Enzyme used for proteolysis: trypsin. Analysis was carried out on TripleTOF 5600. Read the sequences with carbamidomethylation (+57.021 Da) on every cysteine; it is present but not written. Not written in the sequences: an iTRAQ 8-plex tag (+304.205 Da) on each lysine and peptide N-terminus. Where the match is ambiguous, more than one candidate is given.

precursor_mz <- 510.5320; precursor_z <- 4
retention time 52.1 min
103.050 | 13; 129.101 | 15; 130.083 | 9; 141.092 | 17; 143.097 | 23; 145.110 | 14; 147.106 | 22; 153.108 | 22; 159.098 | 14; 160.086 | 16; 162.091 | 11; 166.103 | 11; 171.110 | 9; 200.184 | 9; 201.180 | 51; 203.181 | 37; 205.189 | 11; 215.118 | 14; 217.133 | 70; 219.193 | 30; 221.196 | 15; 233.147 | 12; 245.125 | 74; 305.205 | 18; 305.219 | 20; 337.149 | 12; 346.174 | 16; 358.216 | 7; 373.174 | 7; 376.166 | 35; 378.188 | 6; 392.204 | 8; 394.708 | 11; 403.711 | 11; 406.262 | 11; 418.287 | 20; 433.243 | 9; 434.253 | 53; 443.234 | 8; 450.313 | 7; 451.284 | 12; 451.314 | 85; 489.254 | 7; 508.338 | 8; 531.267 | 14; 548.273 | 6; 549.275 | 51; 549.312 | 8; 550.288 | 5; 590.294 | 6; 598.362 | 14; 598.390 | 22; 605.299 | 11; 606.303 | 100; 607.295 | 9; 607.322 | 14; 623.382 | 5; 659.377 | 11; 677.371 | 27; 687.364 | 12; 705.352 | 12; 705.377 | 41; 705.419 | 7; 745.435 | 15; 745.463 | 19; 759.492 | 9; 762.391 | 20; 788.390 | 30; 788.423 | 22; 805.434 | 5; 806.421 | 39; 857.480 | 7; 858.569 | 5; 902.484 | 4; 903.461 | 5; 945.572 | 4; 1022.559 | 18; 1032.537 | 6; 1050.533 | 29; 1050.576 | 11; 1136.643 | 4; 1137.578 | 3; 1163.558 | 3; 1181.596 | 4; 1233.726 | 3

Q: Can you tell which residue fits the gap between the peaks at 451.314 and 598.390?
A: The gap equals 147.076 and corresponds to phenylalanine (F), which has a residue mass of 147.068.

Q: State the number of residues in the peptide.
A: It contains 12 residues.

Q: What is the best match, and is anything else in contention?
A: EDGVTPFMIFFK
Assignment confidence: 0.99
Competing matches: none

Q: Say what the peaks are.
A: 606.303 [b3] | 451.314 [y1] | 434.253 [b1] | 549.275 [b2] | 705.377 [b4] | 806.421 [b5] | 376.166 [internal PFM] | 1050.533 [b7] | 677.371 [a4] | 598.390 [y2] | 788.423 [b5-18] | 745.463 [y3] | 346.174 [internal TPF] | 531.267 [b2-18] | 687.364 [b4-18] | 659.377 [y8-17^2] | 406.262 [a1] | 489.254 [internal PFMI] | 1032.537 [b7-18] | 903.461 [b6] | 1136.643 [y6] | 1181.596 [b8] | 1163.558 [b8-18]

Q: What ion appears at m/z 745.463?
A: It is y3 at m/z 745.463: the last 3 residues (FFK), charge 1+.

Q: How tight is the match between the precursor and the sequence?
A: The error is -3.4 ppm relative to the theoretical m/z of 510.5338.

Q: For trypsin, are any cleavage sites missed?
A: It has none.